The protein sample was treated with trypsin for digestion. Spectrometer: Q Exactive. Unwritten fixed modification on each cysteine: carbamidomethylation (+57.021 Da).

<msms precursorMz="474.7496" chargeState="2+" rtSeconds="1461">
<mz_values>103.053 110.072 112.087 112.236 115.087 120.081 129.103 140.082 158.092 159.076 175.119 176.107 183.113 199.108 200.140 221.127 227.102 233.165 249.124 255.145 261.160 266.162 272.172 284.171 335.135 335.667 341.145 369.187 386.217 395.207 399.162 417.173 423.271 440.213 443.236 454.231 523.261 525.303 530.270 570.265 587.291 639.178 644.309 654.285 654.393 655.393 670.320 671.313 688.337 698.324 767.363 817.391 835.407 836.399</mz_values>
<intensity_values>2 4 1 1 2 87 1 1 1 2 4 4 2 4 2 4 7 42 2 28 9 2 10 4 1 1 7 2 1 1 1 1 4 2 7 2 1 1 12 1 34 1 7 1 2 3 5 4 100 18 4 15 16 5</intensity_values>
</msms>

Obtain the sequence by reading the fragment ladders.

Precursor: m/z 474.7496; charge: 2+; neutral mass: 947.485 Da.

The y-ion series, read from the C-terminus, with a start of 19.018 (water plus a proton):
y1 175.119: +156.101 = R
y2 272.172: +97.053 = P
y3 386.217: +114.045 = N
y4 443.236: +57.019 = G
y5 530.270: +87.034 = S
y6 587.291: +57.021 = G
y7 688.337: +101.046 = T
y8 835.407: +147.070 = F
Difference between MH+ and the last y ion: 113.08 = L/I

Peptide match IFTGSGNPR; calc. mass 947.482 Da. Caveat: nothing in these steps tells L from I.

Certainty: 99%
Peak labels: 175.119 -> y1 +R | 272.172 -> y2 +P | 386.217 -> y3 +N | 443.236 -> y4 +G | 530.270 -> y5 +S | 587.291 -> y6 +G | 688.337 -> y7 +T | 835.407 -> y8 +F | 261.160 -> b2 +IF | 158.092 -> y1-NH3 | 255.145 -> y2-NH3 | 369.187 -> y3-NH3 | 570.265 -> y6-NH3 | 671.313 -> y7-NH3 | 335.667 -> y7-H2O²⁺ | 817.391 -> y8-H2O | 233.165 -> a2 | 159.076 -> internal-TG | 221.127 -> internal-FT-CO | 249.124 -> internal-FT | 112.087 -> immonium R-NH3 | 120.081 -> immonium F